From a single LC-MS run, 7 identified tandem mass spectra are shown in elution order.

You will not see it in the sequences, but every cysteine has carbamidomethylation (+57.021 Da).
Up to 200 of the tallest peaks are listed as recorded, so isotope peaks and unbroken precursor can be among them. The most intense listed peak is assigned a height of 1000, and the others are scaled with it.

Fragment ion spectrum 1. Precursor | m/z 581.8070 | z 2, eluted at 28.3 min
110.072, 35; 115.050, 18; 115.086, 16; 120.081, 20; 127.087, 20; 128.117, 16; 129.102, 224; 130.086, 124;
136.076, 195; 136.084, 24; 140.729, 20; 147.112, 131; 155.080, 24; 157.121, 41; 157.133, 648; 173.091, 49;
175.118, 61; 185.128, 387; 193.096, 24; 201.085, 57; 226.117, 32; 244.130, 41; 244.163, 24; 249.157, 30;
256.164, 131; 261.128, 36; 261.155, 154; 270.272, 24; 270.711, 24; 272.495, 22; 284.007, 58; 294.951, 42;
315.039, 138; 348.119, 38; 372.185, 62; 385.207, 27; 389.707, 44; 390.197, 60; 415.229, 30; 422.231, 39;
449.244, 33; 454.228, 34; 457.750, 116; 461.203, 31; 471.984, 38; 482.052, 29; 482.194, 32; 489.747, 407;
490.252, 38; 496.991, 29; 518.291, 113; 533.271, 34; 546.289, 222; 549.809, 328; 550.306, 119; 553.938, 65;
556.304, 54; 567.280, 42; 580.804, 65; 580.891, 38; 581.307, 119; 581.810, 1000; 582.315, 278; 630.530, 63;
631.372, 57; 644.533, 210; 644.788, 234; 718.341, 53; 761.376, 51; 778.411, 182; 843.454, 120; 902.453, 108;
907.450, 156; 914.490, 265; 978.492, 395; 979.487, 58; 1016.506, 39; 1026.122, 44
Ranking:
- ALAEM[+15.9949]LKENK - very strong, 99%
Calculated mass: 1161.6064 Da; Protein match: Tropomodulin-1 (TMOD1, P28289); Location: 243-252
Fragment matches:
129.102: y1-H2O
130.086: y1-NH3
147.112: y1
157.133: a2
173.091: int AE-CO
185.128: b2
201.085: int AE
244.130: y2-NH3
256.164: b3
261.155: y2
348.119: int AEM[+15.9949]
372.185: y3-H2O
385.207: b4
389.707: y6++
390.197: y3
422.231: y7-CH4SO++
454.228: y7++
457.750: y8-CH4SO++
461.203: int LAEM[+15.9949]
489.747: y8++
490.252: y8++ isotope
518.291: y4
546.289: y9++
549.809: p-CH4SO++
550.306: p-CH4SO++ isotope
581.810: p++
582.315: p++ isotope
631.372: y5
761.376: y6-NH3
778.411: y6
843.454: y7-CH4SO
902.453: b8
907.450: y7
914.490: y8-CH4SO
978.492: y8
979.487: y8 isotope
1016.506: b9

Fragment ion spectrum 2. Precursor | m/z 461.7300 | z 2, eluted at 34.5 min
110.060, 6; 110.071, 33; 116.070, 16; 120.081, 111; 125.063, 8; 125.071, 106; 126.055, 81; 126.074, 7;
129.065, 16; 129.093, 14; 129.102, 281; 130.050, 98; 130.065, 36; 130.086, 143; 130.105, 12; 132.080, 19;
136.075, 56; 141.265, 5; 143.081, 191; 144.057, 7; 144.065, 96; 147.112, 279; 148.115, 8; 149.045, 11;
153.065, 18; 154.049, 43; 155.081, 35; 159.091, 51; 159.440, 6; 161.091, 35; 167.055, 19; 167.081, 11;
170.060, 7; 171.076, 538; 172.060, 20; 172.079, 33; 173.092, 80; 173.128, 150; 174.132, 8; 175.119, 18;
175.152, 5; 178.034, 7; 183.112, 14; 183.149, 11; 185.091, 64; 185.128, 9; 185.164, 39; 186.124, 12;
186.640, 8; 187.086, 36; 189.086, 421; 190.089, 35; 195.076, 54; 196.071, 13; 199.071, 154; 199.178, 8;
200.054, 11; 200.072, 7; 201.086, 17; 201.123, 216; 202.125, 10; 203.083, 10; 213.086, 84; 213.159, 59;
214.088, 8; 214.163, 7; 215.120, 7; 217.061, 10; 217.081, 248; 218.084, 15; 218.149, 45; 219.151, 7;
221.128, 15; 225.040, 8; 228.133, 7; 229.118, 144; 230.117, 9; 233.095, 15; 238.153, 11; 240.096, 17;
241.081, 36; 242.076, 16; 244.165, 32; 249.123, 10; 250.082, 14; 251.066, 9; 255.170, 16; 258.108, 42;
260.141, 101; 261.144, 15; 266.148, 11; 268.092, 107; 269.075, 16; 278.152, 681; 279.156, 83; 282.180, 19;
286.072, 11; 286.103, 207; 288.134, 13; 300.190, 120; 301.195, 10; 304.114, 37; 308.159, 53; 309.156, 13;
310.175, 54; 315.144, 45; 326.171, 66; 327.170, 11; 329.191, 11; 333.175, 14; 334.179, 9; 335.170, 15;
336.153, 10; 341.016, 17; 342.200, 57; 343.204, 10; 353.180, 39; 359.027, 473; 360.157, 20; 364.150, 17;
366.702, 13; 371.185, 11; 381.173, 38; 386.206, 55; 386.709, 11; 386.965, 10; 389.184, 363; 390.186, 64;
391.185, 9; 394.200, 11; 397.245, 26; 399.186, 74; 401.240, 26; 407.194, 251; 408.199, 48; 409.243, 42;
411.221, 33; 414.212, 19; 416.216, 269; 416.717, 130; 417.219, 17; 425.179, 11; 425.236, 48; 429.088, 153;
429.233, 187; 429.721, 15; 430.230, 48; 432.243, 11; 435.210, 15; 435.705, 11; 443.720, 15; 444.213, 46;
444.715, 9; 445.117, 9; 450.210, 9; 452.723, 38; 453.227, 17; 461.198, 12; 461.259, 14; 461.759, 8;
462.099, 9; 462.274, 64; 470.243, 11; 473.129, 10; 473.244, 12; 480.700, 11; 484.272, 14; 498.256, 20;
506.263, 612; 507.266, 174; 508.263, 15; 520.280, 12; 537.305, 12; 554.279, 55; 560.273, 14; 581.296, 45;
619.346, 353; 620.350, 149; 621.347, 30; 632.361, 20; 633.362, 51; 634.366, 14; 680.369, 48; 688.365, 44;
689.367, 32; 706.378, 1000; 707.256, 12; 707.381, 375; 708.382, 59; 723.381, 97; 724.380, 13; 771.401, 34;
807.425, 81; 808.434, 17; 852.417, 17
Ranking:
- N[+0.9840]TSLVEMK - very strong, 99%
Calculated mass: 921.4477 Da; Protein match: Tropomodulin-1 (TMOD1, P28289); Location: 279-286
Fragment matches:
129.102: y1-H2O
130.086: y1-NH3
147.112: y1
148.115: y1 isotope
173.128: int SL-CO
174.132: int SL-CO isotope
183.112: int SL-H2O
185.164: int LV-CO
189.086: a2
190.089: a2 isotope
199.071: b2-H2O
200.054: b2-NH3
200.072: b2-H2O isotope
201.123: int SL
202.125: int SL isotope
213.159: int LV
214.163: int LV isotope
217.081: b2
218.084: b2 isotope
229.118: int VE
260.141: y2-H2O
261.144: y2-H2O isotope
278.152: y2
279.156: y2 isotope
282.180: int SLV-H2O
286.103: b3-H2O
300.190: int SLV
301.195: int SLV isotope
304.114: b3
310.175: y5++
342.200: int LVE
343.204: int LVE isotope
360.157: int VEM
389.184: y3-H2O
390.186: y3-H2O isotope
399.186: b4-H2O
401.240: int TSLV
407.194: y3
408.199: y3 isotope
429.233: int SLVE
452.723: p-H2O++
453.227: p-H2O++ isotope
473.244: int LVEM
498.256: b5-H2O
506.263: y4
507.266: y4 isotope
619.346: y5
620.350: y5 isotope
621.347: y5 2nd isotope
688.365: y6-H2O
689.367: y6-H2O isotope
706.378: y6
707.381: y6 isotope
708.382: y6 2nd isotope
807.425: y7
808.434: y7 isotope

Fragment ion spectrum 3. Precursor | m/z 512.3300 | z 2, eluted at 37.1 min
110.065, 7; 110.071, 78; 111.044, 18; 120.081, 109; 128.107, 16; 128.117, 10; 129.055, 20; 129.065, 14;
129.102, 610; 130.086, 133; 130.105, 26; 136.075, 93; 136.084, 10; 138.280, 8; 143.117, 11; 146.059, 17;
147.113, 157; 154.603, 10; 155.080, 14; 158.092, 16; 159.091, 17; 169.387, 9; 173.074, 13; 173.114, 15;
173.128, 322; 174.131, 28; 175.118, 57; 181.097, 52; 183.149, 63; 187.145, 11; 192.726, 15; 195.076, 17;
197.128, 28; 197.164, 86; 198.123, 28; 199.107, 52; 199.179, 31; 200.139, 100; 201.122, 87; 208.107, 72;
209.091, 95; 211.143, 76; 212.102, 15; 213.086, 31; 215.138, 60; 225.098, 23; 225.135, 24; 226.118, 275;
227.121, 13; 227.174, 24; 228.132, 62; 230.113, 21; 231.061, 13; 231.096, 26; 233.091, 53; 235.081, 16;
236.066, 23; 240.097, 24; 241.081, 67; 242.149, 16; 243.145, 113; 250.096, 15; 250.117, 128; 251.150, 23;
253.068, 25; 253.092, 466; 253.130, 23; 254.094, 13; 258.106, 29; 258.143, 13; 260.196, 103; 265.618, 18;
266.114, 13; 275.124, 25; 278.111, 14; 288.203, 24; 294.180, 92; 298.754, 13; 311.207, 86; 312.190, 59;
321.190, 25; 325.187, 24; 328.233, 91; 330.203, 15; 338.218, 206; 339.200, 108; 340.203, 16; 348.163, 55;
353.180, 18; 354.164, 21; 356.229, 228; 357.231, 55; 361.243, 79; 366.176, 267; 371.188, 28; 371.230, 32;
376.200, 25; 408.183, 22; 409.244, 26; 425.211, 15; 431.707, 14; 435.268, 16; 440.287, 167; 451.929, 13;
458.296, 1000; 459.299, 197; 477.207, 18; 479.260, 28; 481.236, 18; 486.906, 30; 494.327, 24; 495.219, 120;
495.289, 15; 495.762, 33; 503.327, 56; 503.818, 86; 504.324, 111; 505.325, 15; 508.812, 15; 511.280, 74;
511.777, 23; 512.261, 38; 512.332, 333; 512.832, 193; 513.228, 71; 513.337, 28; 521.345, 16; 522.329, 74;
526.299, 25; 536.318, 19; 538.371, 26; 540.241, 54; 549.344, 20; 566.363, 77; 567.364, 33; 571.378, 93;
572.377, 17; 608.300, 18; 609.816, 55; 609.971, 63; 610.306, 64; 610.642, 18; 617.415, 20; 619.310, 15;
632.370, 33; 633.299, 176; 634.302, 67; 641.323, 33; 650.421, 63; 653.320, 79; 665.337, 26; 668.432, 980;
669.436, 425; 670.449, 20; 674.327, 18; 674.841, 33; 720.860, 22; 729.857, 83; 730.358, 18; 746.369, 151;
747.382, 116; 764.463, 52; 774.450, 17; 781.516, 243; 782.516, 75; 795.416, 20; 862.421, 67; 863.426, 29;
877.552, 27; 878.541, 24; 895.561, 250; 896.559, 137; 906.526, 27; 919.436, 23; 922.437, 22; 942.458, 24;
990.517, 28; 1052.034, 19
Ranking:
- KNIPIPTLK - very strong, 99%
Calculated mass: 1022.6488 Da; Protein match: Tropomodulin-3 (TMOD3, Q9NYL9); Location: 209-217
Fragment matches:
129.102: y1-H2O
130.086: y1-NH3
130.105: y1-H2O isotope
147.113: y1
181.097: int PT-H2O
183.149: int IP-CO
187.145: int TL-CO
197.128: int TL-H2O
199.107: int PT
200.139: int NI-CO
211.143: int IP
215.138: int TL
225.135: b2-H2O
226.118: b2-NH3
227.121: b2-NH3 isotope
228.132: int NI
243.145: b2
260.196: y2
294.180: int IPT-H2O
312.190: int IPT
325.187: int NIP
328.233: a3
338.218: b3-H2O
339.200: b3-NH3
340.203: b3-NH3 isotope
356.229: b3
357.231: b3 isotope
361.243: y3
409.244: int PIPT
435.268: b4-H2O
440.287: y4-H2O
458.296: y4
459.299: y4 isotope
503.327: p-H2O++
503.818: p-NH3++
512.332: p++
512.832: p++ isotope
513.337: p++ 2nd isotope
522.329: int PIPTL
538.371: a5
549.344: b5-NH3
566.363: b5
567.364: b5 isotope
571.378: y5
572.377: y5 isotope
650.421: y6-H2O
668.432: y6
669.436: y6 isotope
764.463: b7
781.516: y7
782.516: y7 isotope
877.552: b8
878.541: y8-NH3
895.561: y8
896.559: y8 isotope

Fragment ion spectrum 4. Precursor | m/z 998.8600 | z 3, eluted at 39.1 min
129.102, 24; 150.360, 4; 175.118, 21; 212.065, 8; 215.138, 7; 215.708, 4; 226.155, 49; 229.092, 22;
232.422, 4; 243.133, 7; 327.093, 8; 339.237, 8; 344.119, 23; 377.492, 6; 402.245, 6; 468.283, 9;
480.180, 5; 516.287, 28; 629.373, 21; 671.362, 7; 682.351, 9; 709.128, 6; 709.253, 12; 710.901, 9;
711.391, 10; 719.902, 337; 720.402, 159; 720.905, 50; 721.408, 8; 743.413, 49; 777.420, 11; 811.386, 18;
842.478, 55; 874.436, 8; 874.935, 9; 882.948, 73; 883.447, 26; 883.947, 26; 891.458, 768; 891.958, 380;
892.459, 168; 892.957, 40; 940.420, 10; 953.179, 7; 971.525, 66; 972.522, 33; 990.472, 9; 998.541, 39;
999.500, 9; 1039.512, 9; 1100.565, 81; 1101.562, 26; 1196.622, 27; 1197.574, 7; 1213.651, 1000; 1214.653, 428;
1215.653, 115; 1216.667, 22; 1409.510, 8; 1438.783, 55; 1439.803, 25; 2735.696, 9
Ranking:
- DVEETLERIKNNDPKLEEVNLNNIR - strong, 90%
Calculated mass: 2993.5418 Da; Protein match: Tropomodulin-1 (TMOD1, P28289); Location: 182-206
Fragment matches:
175.118: y1
215.138: int TL
226.155: int PK
229.092: int NN
243.133: int LE
339.237: int PKL
344.119: int NND
402.245: y3
468.283: int PKLE
516.287: y4
629.373: y5
710.901: y12-H2O++
711.391: y12-NH3++
719.902: y12++
720.402: y12++ isotope
720.905: y12++ 2nd isotope
721.408: y12++ 3rd isotope
743.413: y6
777.420: y13++
842.478: y7
882.948: b15-NH3++
883.447: b15-NH3++ isotope
883.947: b15-NH3++ 2nd isotope
891.458: b15++
891.958: b15++ isotope
892.459: b15++ 2nd isotope
892.957: b15++ 3rd isotope
971.525: y8
972.522: y8 isotope
1100.565: y9
1101.562: y9 isotope
1196.622: b10-NH3
1213.651: b10
1214.653: b10 isotope
1215.653: b10 2nd isotope
1216.667: b10 3rd isotope
1438.783: y12

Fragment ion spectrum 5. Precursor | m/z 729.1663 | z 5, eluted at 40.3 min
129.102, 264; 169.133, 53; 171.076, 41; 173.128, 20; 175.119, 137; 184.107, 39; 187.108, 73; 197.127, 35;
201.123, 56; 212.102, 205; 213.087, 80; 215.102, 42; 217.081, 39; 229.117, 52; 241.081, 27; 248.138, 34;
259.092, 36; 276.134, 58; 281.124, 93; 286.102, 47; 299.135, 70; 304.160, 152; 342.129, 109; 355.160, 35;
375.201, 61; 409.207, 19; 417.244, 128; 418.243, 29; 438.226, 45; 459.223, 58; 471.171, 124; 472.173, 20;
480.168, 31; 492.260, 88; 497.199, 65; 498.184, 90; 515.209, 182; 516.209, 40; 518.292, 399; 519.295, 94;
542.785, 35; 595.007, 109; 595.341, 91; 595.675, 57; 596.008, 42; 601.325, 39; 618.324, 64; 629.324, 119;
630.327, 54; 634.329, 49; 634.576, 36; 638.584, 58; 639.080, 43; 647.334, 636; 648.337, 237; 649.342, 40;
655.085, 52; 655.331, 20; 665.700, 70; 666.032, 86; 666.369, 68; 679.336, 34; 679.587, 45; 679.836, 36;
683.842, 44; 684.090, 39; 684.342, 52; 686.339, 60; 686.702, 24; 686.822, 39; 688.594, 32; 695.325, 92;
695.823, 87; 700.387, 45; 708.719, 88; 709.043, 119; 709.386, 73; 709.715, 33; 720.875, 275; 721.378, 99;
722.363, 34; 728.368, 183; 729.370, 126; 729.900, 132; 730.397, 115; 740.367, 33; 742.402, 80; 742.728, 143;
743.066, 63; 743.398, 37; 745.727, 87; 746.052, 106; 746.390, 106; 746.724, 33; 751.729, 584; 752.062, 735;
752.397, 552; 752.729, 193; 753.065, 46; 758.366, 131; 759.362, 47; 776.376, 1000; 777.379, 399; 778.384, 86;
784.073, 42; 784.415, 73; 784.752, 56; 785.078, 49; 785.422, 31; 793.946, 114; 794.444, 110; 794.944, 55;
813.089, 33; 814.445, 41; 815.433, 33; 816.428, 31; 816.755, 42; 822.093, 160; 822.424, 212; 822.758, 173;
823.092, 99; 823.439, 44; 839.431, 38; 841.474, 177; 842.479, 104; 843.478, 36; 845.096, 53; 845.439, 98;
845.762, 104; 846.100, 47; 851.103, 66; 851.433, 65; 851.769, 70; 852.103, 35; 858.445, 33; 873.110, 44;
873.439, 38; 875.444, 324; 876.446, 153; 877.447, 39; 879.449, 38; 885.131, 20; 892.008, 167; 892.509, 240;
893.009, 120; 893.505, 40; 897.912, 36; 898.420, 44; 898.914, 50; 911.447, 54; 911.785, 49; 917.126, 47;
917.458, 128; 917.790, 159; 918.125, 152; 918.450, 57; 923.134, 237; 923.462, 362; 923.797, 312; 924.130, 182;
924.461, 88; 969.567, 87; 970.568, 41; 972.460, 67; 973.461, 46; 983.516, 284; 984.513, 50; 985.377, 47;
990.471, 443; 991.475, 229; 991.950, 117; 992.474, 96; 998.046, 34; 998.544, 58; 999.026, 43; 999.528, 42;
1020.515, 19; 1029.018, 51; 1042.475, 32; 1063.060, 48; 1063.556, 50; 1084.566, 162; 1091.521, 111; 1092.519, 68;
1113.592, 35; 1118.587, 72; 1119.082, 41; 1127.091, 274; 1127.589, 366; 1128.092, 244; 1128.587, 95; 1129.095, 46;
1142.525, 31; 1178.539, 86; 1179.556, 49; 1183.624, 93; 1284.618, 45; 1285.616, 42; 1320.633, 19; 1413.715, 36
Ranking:
- KEGLNSVIKPTQYKPVPDEEPNSTDVEETLER - very strong, 99%
Calculated mass: 3640.8108 Da; Protein match: Tropomodulin-1 (TMOD1, P28289); Location: 158-189
Fragment matches:
169.133: int PV-CO
175.119: y1
184.107: int PN-CO
187.108: int SV
197.127: int PV
201.123: int VE-CO
212.102: int PN
213.087: int PD
215.102: int DV
217.081: int TD
229.117: int VE
241.081: int EE-H2O
259.092: int EE
281.124: int PNS-H2O
299.135: int PNS
304.160: y2
342.129: int PDE
409.207: int PVPD
417.244: y3
438.226: y7++
471.171: int PDEE
472.173: int PDEE isotope
515.209: int PNSTD
516.209: int PNSTD isotope
518.292: y4
519.295: y4 isotope
595.007: b16+++
595.341: b16+++ isotope
595.675: b16+++ 2nd isotope
596.008: b16+++ 3rd isotope
601.325: a6
618.324: int PTQYK
629.324: b6
630.327: b6 isotope
647.334: y5
648.337: y5 isotope
649.342: y5 2nd isotope
665.700: b18+++
666.032: b18+++ isotope
666.369: b18+++ 2nd isotope
695.325: y12++
695.823: y12++ isotope
708.719: b19+++
751.729: b20+++
752.062: b20+++ isotope
752.397: b20+++ 2nd isotope
752.729: b20+++ 3rd isotope
758.366: y6-H2O
776.376: y6
777.379: y6 isotope
778.384: y6 2nd isotope
784.073: b21+++
793.946: b14++
794.444: b14++ isotope
794.944: b14++ 2nd isotope
822.093: b22+++
822.424: b22+++ isotope
822.758: b22+++ 2nd isotope
823.092: b22+++ 3rd isotope
841.474: b8
842.479: b8 isotope
843.478: b8 2nd isotope
851.103: b23+++
851.433: b23+++ isotope
851.769: b23+++ 2nd isotope
852.103: b23+++ 3rd isotope
875.444: y7
876.446: y7 isotope
877.447: y7 2nd isotope
892.008: b16++
892.509: b16++ isotope
893.009: b16++ 2nd isotope
893.505: b16++ 3rd isotope
923.134: b25+++
923.462: b25+++ isotope
923.797: b25+++ 2nd isotope
924.130: b25+++ 3rd isotope
969.567: b9
970.568: b9 isotope
972.460: y8-H2O
973.461: y8-H2O isotope
990.471: y8
991.475: y8 isotope
992.474: y8 2nd isotope
998.046: b18++
998.544: b18++ isotope
1091.521: y9
1092.519: y9 isotope
1127.091: b20++
1127.589: b20++ isotope
1128.092: b20++ 2nd isotope
1128.587: b20++ 3rd isotope
1178.539: y10

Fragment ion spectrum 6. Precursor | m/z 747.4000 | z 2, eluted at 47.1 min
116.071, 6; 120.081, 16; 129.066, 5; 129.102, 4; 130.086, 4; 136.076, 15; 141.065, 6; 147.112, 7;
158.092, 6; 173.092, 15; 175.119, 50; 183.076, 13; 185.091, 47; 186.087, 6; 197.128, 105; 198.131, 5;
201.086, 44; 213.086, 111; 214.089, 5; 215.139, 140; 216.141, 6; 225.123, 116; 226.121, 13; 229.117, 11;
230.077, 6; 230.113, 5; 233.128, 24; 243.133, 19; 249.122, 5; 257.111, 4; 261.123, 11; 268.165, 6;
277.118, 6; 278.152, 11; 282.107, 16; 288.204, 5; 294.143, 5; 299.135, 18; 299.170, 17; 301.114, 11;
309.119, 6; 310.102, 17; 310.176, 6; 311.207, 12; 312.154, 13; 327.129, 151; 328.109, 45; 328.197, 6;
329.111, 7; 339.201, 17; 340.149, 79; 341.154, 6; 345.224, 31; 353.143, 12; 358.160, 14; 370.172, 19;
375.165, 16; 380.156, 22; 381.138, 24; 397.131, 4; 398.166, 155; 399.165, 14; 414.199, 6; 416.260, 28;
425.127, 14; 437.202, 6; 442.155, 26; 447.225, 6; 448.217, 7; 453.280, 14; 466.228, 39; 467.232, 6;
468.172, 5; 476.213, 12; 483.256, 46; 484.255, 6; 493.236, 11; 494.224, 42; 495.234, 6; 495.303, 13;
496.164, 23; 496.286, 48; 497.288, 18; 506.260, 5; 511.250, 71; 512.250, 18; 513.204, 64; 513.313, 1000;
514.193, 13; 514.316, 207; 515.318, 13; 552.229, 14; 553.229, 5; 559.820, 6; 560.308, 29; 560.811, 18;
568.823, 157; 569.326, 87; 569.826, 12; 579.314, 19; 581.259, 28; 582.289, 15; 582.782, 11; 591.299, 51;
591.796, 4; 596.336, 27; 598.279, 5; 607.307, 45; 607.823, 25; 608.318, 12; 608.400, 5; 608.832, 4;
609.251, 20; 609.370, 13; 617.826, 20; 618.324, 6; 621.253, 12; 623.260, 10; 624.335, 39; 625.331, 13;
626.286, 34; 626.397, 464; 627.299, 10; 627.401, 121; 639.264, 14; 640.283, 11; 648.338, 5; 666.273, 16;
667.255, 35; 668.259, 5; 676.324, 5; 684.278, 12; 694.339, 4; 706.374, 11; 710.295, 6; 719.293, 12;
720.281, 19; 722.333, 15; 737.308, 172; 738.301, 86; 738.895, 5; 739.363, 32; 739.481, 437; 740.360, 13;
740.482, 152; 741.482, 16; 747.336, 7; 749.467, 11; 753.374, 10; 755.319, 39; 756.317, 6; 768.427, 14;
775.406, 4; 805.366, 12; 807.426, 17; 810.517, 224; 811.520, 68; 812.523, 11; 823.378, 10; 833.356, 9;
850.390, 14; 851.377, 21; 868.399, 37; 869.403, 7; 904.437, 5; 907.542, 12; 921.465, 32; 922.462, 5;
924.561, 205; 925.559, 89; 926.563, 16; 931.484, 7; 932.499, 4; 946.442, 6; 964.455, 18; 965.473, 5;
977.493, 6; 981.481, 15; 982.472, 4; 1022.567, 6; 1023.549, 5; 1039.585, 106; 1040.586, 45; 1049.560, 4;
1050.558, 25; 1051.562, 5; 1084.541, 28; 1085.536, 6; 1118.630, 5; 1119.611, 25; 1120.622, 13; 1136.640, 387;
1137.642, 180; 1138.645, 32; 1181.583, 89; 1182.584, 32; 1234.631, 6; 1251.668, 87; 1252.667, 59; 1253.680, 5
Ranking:
- ELDPDNALLPAGLR - very strong, 99%
Calculated mass: 1492.7886 Da; Protein match: Tropomodulin-1 (TMOD1, P28289); Location: 36-49
Fragment matches:
129.066: int AG
158.092: y1-NH3
175.119: y1
185.091: int DP-CO
186.087: int NA
213.086: int DP
214.089: int DP isotope
215.139: a2
216.141: a2 isotope
225.123: b2-H2O
229.117: int LD
230.077: int DN
243.133: b2
288.204: y2
299.170: int NAL
301.114: int DNA
327.129: int PDN
328.197: y3-NH3
339.201: int LPAG
340.149: b3-H2O
341.154: b3-H2O isotope
345.224: y3
358.160: b3
398.166: int PDNA
414.199: int DNAL
416.260: y4
437.202: b4-H2O
442.155: int DPDN
496.286: y5-NH3
497.288: y5-NH3 isotope
511.250: int PDNAL
512.250: int PDNAL isotope
513.313: y5
514.316: y5 isotope
515.318: y5 2nd isotope
552.229: b5-H2O
553.229: b5-H2O isotope
559.820: y11-H2O++
560.308: y11-NH3++
560.811: y11-NH3++ isotope
568.823: y11++
569.326: y11++ isotope
569.826: y11++ 2nd isotope
609.370: y6-NH3
617.826: y12-NH3++
618.324: y12-NH3++ isotope
624.335: int PDNALL
626.397: y6
627.401: y6 isotope
666.273: b6-H2O
667.255: b6-NH3
668.259: b6-NH3 isotope
684.278: b6
737.308: b7-H2O
739.481: y7
740.482: y7 isotope
741.482: y7 2nd isotope
755.319: b7
756.317: b7 isotope
810.517: y8
811.520: y8 isotope
812.523: y8 2nd isotope
850.390: b8-H2O
851.377: b8-NH3
868.399: b8
869.403: b8 isotope
907.542: y9-NH3
924.561: y9
925.559: y9 isotope
926.563: y9 2nd isotope
964.455: b9-NH3
981.481: b9
1022.567: y10-NH3
1039.585: y10
1040.586: y10 isotope
1118.630: y11-H2O
1119.611: y11-NH3
1120.622: y11-NH3 isotope
1136.640: y11
1137.642: y11 isotope
1138.645: y11 2nd isotope
1234.631: y12-NH3
1251.668: y12
1252.667: y12 isotope
1253.680: y12 2nd isotope
Further peaks fit a co-eluting peptide: EALPYNTSLVEMK (2+, m/z 747.88): y1 147.112, b2 201.086, y2 278.152, y4 506.260, y6 706.374, y7 807.426, y8 921.465, y10 1181.583

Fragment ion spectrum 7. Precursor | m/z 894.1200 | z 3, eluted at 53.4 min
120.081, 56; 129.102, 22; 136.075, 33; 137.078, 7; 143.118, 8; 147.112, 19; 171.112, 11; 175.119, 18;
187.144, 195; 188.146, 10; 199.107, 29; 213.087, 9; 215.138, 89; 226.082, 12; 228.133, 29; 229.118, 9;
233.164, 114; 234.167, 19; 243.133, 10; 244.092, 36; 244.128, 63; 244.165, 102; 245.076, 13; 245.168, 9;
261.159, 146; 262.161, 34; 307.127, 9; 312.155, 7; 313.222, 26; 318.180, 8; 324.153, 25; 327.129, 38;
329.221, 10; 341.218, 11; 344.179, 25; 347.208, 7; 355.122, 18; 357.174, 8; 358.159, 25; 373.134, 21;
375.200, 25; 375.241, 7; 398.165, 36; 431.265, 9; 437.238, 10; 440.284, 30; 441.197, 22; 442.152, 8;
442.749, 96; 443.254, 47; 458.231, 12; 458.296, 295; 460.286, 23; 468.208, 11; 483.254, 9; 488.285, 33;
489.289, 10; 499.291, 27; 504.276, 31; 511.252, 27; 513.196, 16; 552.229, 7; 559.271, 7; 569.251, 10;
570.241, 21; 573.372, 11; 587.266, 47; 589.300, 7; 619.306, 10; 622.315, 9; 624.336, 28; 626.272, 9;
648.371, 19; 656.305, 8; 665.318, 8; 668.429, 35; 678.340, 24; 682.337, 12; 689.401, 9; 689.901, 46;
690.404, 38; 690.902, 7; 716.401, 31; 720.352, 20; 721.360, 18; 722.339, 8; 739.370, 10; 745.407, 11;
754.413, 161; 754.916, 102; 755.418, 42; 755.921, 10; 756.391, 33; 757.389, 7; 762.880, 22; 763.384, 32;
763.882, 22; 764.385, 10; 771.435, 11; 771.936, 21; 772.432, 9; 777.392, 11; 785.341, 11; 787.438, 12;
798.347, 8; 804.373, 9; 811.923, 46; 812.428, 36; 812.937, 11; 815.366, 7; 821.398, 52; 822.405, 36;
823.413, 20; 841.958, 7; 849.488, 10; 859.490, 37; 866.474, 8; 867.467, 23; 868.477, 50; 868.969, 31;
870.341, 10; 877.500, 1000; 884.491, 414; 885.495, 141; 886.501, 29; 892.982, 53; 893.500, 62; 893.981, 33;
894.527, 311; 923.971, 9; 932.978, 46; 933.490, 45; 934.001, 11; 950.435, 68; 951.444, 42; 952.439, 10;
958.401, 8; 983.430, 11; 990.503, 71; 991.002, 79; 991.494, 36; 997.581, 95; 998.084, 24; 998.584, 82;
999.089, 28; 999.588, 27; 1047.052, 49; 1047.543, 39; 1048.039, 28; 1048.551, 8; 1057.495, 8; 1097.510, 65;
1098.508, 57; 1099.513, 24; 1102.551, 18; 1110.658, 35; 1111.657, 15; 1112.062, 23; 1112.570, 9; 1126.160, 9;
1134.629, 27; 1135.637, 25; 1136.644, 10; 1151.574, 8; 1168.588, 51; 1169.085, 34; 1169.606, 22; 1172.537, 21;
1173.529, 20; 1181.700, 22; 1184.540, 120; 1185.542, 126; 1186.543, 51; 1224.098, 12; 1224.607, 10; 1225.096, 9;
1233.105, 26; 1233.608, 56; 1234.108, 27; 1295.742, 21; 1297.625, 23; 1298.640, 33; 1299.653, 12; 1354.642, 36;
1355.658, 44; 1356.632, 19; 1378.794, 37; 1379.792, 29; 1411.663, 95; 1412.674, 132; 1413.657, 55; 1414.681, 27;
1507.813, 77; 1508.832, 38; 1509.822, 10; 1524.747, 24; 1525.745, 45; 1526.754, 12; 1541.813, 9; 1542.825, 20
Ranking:
- TLENELDELDPDNALLPAGLRQKD picked at isotope +1 - strong, 90%
Calculated mass: 2678.3399 Da; Protein match: Tropomodulin-1 (TMOD1, P28289); Location: 29-52
Fragment matches:
187.144: a2
188.146: a2 isotope
215.138: b2
244.128: y2-H2O
327.129: int PDN
344.179: b3
355.122: int ENE-H2O
357.174: int LEN
358.159: int ELD
373.134: int ENE
398.165: int PDNA
441.197: b4-NH3
442.152: int DPDN
442.749: y8++
443.254: y8++ isotope
458.231: b4
499.291: y9++
511.252: int PDNAL
559.271: a5
569.251: b5-H2O
570.241: b5-NH3
587.266: b5
624.336: int PDNALL
648.371: y12++
682.337: b6-H2O
716.401: y6
745.407: y14-H2O++
754.413: y14++
754.916: y14++ isotope
755.418: y14++ 2nd isotope
755.921: y14++ 3rd isotope
787.438: y7
798.347: b7-NH3
811.923: y15++
812.428: y15++ isotope
812.937: y15++ 2nd isotope
815.366: b7
822.405: y22+++
866.474: y8-H2O
867.467: y8-NH3
868.477: y16++
884.491: y8
885.495: y8 isotope
886.501: y8 2nd isotope
923.971: y17-H2O++
932.978: y17++
990.503: y18++
991.002: y18++ isotope
997.581: y9
998.584: y9 isotope
999.588: y9 2nd isotope
1047.052: y19++
1057.495: b9
1102.551: y20-H2O++
1110.658: y10
1111.657: y10 isotope
1168.588: y21++
1169.085: y21++ isotope
1172.537: b10
1181.700: y11
1224.098: y22-H2O++
1224.607: y22-H2O++ isotope
1233.105: y22++
1233.608: y22++ isotope
1234.108: y22++ 2nd isotope
1295.742: y12
1507.813: y14

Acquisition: The analysed material came from Homo sapiens. MS/MS fragmentation: HCD.